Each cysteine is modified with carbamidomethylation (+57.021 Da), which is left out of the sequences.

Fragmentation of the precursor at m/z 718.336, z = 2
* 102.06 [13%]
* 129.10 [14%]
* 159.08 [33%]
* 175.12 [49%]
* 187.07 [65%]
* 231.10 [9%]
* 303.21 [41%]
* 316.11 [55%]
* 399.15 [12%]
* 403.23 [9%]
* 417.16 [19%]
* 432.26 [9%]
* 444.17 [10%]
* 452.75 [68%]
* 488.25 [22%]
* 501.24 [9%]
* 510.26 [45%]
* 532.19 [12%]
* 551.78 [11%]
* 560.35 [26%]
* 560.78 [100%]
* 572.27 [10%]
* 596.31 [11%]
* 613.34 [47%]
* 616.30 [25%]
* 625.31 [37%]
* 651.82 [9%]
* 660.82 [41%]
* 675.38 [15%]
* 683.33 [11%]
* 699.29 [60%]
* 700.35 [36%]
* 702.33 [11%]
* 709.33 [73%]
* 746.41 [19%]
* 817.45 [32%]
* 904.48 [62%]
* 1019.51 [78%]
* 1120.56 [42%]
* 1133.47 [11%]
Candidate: DAETN(deam)ASADKEKR
Assignment confidence: 98%
Elemental formula: C56H94N18O26
Explained intensity: 78%
Observed mass: 1434.657 Da
Fragment matches:
| m/z | ion |
|---|---|
| 102.06 | immonium E |
| 159.08 | a2 |
| 175.12 | y1 |
| 187.07 | b2 |
| 231.10 | int(ET) |
| 303.21 | y2 |
| 316.11 | b3 |
| 399.15 | b4-H2O |
| 417.16 | b4 |
| 432.26 | y3 |
| 452.75 | y8++ |
| 510.26 | y9++ |
| 532.19 | b5 |
| 551.78 | y10-H2O++ |
| 560.35 | y4 |
| 560.78 | y10++ |
| 616.30 | y11-H2O++ |
| 625.31 | y11++ |
| 651.82 | y12-H2O++ |
| 660.82 | y12++ |
| 675.38 | y5 |
| 709.33 | precursor-H2O++ |
| 746.41 | y6 |
| 904.48 | y8 |
| 1019.51 | y9 |
| 1120.56 | y10 |
| 1133.47 | b11 |

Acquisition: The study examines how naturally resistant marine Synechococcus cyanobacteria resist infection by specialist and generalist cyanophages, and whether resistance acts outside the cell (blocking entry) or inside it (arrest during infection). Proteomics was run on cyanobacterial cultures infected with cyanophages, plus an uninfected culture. The sample: organism: Synechococcus; treatment: cyanophage infection. Digested with trypsin. Recorded with HCD fragmentation (instrument: Q Exactive).